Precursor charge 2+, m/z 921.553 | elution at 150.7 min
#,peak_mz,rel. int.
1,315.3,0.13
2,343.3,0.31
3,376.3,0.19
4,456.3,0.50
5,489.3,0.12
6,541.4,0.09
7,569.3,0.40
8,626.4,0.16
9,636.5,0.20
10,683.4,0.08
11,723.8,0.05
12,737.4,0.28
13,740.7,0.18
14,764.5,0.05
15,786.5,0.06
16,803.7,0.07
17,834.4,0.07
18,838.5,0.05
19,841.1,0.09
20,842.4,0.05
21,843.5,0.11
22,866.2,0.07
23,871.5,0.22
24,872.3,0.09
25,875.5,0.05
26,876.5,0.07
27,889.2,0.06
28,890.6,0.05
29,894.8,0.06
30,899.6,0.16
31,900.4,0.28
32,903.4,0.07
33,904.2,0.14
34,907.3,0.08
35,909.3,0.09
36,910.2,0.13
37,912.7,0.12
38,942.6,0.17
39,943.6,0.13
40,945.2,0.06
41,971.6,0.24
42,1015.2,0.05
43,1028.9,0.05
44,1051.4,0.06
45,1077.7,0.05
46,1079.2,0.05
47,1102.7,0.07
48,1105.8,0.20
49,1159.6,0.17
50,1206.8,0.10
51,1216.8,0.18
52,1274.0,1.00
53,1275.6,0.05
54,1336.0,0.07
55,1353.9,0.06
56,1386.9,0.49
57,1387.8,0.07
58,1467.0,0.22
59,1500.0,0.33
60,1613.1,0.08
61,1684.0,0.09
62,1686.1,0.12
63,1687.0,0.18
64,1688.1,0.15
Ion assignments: 376.3 = y1 +K(tmt); 489.3 = y2 +L; 636.5 = y3 +F; 737.4 = y4 +T; 900.4 = y5 +Y; 971.6 = y6 +A; 1102.7 = y7 +M; 1159.6 = y8 +G; 1216.8 = y9 +G; 1274.0 = y10 +G; 1386.9 = y11 +I; 1500.0 = y12 +L; 343.3 = b1 +(tmt)-L; 456.3 = b2 +L; 569.3 = b3 +I; 626.4 = b4 +G; 683.4 = b5 +G; 740.7 = b6 +G; 871.5 = b7 +M; 942.6 = b8 +A; 1105.8 = b9 +Y; 1206.8 = b10 +T; 1353.9 = b11 +F; 1467.0 = b12 +L; 1336.0 = b11-18; 315.3 = a1; 541.4 = a3; 1077.7 = a9; 912.7 = precursor-18(2+); 872.3 = b7 iso1; 943.6 = b8 iso1; 1387.8 = y11 iso1
Sequences that fit: {"(tmt)-LLIGGGMAYTFLK(tmt)": "99%"}
PTMs: a TMT 6/10/11-plex tag on the N-terminus and a TMT 6/10/11-plex tag on K13
Calculated mass: 1841.0891 Da
Explained intensity: 73%
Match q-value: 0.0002
Taxon: Paratrimastix pyriformis
Precursor neutral mass: 1841.091 Da

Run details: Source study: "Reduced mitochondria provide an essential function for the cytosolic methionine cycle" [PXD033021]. Sample origin: Paratrimastix pyriformis. Sample conditions: material: cells; tmt channels: differential centrifugation subcellular fractions (LOPIT). Proteolytic enzyme: trypsin. MS instrument: Orbitrap Fusion | fragmentation: CID. The fragment scans are low resolution (about ±0.5 m/z).